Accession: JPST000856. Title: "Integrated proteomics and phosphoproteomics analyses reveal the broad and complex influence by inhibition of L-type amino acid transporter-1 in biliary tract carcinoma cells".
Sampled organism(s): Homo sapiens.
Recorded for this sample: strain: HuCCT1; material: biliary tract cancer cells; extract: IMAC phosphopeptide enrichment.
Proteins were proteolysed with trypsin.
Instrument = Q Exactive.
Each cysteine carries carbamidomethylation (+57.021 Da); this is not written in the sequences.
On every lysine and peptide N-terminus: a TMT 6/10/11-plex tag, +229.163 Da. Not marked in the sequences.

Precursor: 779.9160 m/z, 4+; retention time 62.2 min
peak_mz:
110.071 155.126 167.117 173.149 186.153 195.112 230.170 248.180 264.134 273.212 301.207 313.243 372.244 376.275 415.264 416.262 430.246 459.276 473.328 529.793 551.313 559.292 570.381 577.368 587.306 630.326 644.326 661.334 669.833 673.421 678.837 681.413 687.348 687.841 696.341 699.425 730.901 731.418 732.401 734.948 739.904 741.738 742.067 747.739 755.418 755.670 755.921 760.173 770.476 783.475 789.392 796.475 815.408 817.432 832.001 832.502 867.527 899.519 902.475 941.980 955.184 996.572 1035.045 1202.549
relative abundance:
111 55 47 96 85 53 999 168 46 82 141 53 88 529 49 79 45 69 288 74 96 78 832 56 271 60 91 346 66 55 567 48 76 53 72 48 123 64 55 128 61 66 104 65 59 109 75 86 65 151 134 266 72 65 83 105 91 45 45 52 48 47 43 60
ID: AASSDQLRDNS(+79.97)PPPAFKPEPPK
Probability: 0.99
Intensity explained: 72%; Cleavages seen: 18 of 21; Measured neutral mass: 3115.635 Da; Stretches of unproven order: S4-D5, P14-F16
Peaks accounted for: intact tag = 230.170, y(3) = 570.381, b(11)-H3PO4++ = 678.837, y(1) = 376.275, b(5) = 661.334, y(2) = 473.328, b(9)++ = 587.306, y(5) = 796.475, y(10)++ = 783.475, b(1) = 301.207, b(6) = 789.392, y(9)++ = 734.948, precursor-H3PO4++++ isotope = 755.670, y(11)++ isotope = 832.502, PPPAFK internal = 867.527, b(10)++ = 644.326, b(2) = 372.244, y(11)++ = 832.001, a(1) = 273.212, precursor-H3PO4++++ 2nd isotope = 755.921, b(8)++ = 529.793, b(3) = 459.276, PPAFK internal = 770.476, precursor-H3PO4++++ = 755.418, y(6)++ = 577.368, PAFK internal = 673.421, PP internal = 195.112, y(4)-H2O = 681.413, y(4) = 699.425, PP-CO internal = 167.117, b(7) = 902.475, PAFKPE internal = 899.519